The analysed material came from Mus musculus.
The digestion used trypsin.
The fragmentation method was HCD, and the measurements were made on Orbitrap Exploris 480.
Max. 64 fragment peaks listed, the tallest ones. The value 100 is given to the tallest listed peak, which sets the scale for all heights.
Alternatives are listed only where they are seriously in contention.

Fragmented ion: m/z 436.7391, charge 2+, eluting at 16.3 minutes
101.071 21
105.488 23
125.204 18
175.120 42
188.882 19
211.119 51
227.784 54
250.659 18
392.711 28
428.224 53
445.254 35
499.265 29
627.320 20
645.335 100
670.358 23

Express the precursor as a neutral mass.
871.464 Da, where the mass equals 2 times (m/z − 1.00728).

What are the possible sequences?
ARAEAQAR
Confidence: confident, 99%
Alternative assignments: nothing close

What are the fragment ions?
101.071	Imm-Q
175.120	y1
211.119	b2-NH3
392.711	y7-NH3^2
428.224	b4
445.254	y4
499.265	b5
627.320	b6
645.335	y6